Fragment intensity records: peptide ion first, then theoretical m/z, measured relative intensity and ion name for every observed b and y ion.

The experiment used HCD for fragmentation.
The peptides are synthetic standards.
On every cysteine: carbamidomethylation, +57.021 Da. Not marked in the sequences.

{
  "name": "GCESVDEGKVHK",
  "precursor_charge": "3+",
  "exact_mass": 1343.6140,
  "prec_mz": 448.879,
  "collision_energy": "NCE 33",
  "peaks": [[147.11, 34, "y1"], [218.06, 100, "b2"], [284.17, 14, "y2"], [284.68, 4, "y5^2"], [347.10, 3, "b3"], [349.20, 9, "y6^2"], [383.24, 7, "y3"], [406.72, 30, "y7^2"], [456.25, 13, "y8^2"], [499.77, 12, "y9^2"], [511.34, 2, "y4"], [564.29, 11, "y10^2"], [568.36, 17, "y5"], [697.40, 12, "y6"], [812.43, 52, "y7"], [911.49, 8, "y8"]]
}

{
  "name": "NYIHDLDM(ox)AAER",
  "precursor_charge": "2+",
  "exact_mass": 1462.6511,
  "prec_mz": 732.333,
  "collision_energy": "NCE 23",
  "peaks": [[175.12, 11, "y1"], [278.11, 61, "b2"], [304.16, 4, "y2"], [375.20, 3, "y3"], [391.20, 47, "b3"], [446.24, 3, "y4"], [528.26, 32, "b4"], [537.24, 100, "y9^2"], [593.27, 25, "y5"], [593.78, 85, "y10^2"], [643.28, 17, "b5"], [645.28, 1, "b11^2"], [675.31, 20, "y11^2"], [708.30, 15, "y6"], [756.37, 10, "b6"], [821.38, 15, "y7"], [871.39, 14, "b7"], [936.41, 36, "y8"], [1018.43, 1, "b8"], [1073.47, 56, "y9"], [1089.47, 1, "b9"], [1160.50, 1, "b10"], [1186.55, 9, "y10"], [1289.55, 3, "b11"]]
}

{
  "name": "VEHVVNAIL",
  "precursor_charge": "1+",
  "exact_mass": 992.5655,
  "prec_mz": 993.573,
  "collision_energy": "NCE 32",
  "peaks": [[366.18, 100, "b3"], [465.25, 65, "b4"], [564.31, 26, "b5"], [678.36, 17, "b6"], [749.39, 49, "b7"], [765.46, 3, "y7"], [862.48, 14, "b8"]]
}

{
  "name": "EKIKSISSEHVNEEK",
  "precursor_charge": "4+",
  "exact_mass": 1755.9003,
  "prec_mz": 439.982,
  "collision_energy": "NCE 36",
  "peaks": [[147.11, 72, "y1"], [258.14, 100, "b2"], [276.16, 65, "y2"], [371.23, 28, "b3"], [378.19, 51, "y6^2"], [405.20, 17, "y3"], [442.71, 8, "y7^2"], [486.23, 36, "y8^2"], [519.24, 97, "y4"], [529.74, 69, "y9^2"], [570.31, 8, "b10^2"], [586.28, 8, "y10^2"], [618.31, 76, "y5"], [629.80, 6, "y11^2"], [693.85, 8, "y12^2"], [741.38, 7, "b13^2"], [755.37, 58, "y6"], [884.41, 17, "y7"], [971.44, 15, "y8"], [1002.55, 6, "b9"], [1058.47, 34, "y9"]]
}

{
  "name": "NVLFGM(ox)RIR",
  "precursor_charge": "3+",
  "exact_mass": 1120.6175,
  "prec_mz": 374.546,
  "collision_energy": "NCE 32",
  "peaks": [[175.12, 52, "y1"], [214.12, 23, "b2"], [222.66, 9, "y3^2"], [288.20, 17, "y2"], [296.17, 3, "y4^2"], [324.68, 54, "y5^2"], [327.20, 4, "b3"], [398.22, 100, "y6^2"], [444.30, 2, "y3"], [454.76, 67, "y7^2"], [474.26, 1, "b8^2"], [504.29, 6, "y8^2"], [591.34, 1, "y4"], [648.36, 3, "y5"], [795.43, 1, "y6"]]
}

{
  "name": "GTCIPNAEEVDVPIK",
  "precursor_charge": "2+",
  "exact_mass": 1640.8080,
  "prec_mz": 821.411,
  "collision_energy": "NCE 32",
  "peaks": [[147.11, 6, "y1"], [159.08, 3, "b2"], [260.20, 2, "y2"], [319.11, 57, "b3"], [357.25, 38, "y3"], [432.19, 4, "b4"], [456.32, 19, "y4"], [571.34, 8, "y5"], [605.82, 16, "y11^2"], [643.29, 1, "b6"], [662.36, 2, "y12^2"], [670.41, 6, "y6"], [799.46, 8, "y7"], [928.50, 6, "y8"], [999.54, 8, "y9"], [1113.58, 7, "y10"], [1210.63, 100, "y11"], [1323.72, 4, "y12"]]
}

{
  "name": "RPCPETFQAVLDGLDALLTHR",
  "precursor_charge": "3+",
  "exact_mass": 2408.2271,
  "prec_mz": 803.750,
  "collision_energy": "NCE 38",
  "peaks": [[175.12, 100, "y1"], [444.71, 18, "b7^2"], [508.73, 35, "b8^2"], [526.31, 39, "y4"], [544.25, 44, "b9^2"], [639.39, 39, "y5"], [640.29, 32, "b5"], [710.43, 65, "y6"], [741.33, 57, "b6"], [825.46, 56, "y7"], [888.40, 33, "b7"], [995.56, 55, "y9"], [1016.46, 30, "b8"], [1087.50, 65, "b9"], [1110.59, 64, "y10"], [1186.57, 23, "b10"], [1223.67, 53, "y11"]]
}

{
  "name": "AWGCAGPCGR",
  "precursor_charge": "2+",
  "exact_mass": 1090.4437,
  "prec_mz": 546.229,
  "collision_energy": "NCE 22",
  "peaks": [[175.12, 2, "y1"], [232.14, 2, "y2"], [258.12, 18, "b2"], [315.15, 2, "b3"], [389.16, 1, "y7^2"], [417.67, 4, "y8^2"], [475.18, 3, "b4"], [489.22, 6, "y4"], [510.71, 8, "y9^2"], [546.25, 100, "y5"], [603.23, 2, "b6"], [617.28, 10, "y6"], [777.31, 3, "y7"], [834.33, 30, "y8"]]
}

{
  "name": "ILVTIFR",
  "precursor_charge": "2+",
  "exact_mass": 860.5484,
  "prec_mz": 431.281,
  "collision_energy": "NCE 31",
  "peaks": [[175.12, 10, "y1"], [227.18, 28, "b2"], [318.20, 1, "y5^2"], [322.19, 4, "y2"], [326.24, 1, "b3"], [435.27, 8, "y3"], [536.32, 44, "y4"], [635.39, 100, "y5"], [748.47, 26, "y6"]]
}

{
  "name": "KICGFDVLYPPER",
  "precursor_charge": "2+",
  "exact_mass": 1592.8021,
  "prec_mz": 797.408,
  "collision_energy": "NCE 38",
  "peaks": [[175.12, 32, "y1"], [242.19, 8, "b2"], [304.16, 2, "y2"], [401.21, 11, "y3"], [402.22, 5, "b3"], [459.24, 1, "b4"], [498.27, 100, "y4"], [606.31, 2, "b5"], [661.33, 30, "y5"], [721.33, 6, "b6"], [774.41, 29, "y6"], [820.40, 3, "b7"], [873.48, 46, "y7"], [933.49, 2, "b8"], [988.51, 20, "y8"], [1096.55, 1, "b9"], [1135.58, 8, "y9"], [1192.60, 27, "y10"], [1193.60, 14, "b10"], [1352.63, 45, "y11"], [1465.71, 14, "y12"]]
}

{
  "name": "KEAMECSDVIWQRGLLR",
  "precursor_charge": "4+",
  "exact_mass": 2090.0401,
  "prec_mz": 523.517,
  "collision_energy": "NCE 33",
  "peaks": [[175.12, 40, "y1"], [258.14, 8, "b2"], [288.20, 7, "y2"], [295.14, 4, "b5^2"], [307.71, 2, "y5^2"], [329.18, 10, "b3"], [347.88, 2, "y8^3"], [371.74, 8, "y6^2"], [448.26, 2, "y11^3"], [458.31, 4, "y4"], [460.22, 25, "b4"], [464.78, 77, "y7^2"], [501.60, 2, "y12^3"], [521.32, 100, "y8^2"], [570.85, 76, "y9^2"], [589.27, 25, "b5"], [628.37, 61, "y10^2"], [671.88, 62, "y11^2"], [749.30, 4, "b6"], [751.90, 10, "y12^2"], [816.42, 2, "y13^2"], [951.35, 8, "b8"], [1050.42, 2, "b9"]]
}

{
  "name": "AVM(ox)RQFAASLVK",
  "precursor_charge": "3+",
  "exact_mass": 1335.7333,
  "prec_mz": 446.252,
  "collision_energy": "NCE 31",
  "peaks": [[147.11, 68, "y1"], [171.11, 33, "b2"], [246.18, 26, "y2"], [301.66, 7, "b5^2"], [359.27, 6, "y3"], [446.23, 100, "b8^2"], [474.25, 7, "b4"], [510.30, 14, "y9^2"], [517.33, 34, "y5"], [583.82, 86, "y10^2"], [588.37, 27, "y6"], [602.31, 15, "b5"], [633.36, 18, "y11^2"], [735.44, 5, "y7"], [749.38, 5, "b6"]]
}